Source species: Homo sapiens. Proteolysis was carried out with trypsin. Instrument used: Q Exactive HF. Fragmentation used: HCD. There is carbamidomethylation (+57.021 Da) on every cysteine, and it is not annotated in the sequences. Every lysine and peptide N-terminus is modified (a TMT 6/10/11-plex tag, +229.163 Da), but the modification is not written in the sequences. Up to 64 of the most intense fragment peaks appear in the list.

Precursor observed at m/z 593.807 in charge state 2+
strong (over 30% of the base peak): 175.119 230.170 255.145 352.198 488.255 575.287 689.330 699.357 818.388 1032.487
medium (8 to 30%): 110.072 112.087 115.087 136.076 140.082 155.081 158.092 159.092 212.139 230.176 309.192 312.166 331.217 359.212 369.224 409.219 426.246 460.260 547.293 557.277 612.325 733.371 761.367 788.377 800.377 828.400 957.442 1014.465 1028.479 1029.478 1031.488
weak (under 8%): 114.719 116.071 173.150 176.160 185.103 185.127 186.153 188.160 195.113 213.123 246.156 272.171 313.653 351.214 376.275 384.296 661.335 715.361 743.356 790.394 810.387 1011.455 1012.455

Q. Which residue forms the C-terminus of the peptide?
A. Arginine (R)

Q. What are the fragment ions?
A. y1 +R at 175.119, y2 +P at 272.171, y3 +P at 369.224, y4 +G at 426.246, y5 +W at 612.325, y6 +S at 699.357, y7 +E at 828.400, b1 +E at 359.212, b2 +E at 488.255, b3 +S at 575.287, b4 +W at 761.367, b5 +G at 818.388, y1-NH3 at 158.092, y2-NH3 at 255.145, y3-H2O at 351.214, y3-NH3 at 352.198, y4-NH3 at 409.219, y7-H2O at 810.387, b3-H2O at 557.277, b4-H2O at 743.356, b5-H2O at 800.377, a1 at 331.217, a2 at 460.260, a3 at 547.293, a4 at 733.371, a5 at 790.394, int(GP) at 155.081, int(PP) at 195.113, immonium R-NH3 at 112.087, immonium W at 159.092, whole tag at 230.170

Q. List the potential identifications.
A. EESWGPPR
Match confidence: 99%

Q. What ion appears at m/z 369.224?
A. At m/z 369.224: y3, corresponding to the last 3 residues (PPR), charge 1+.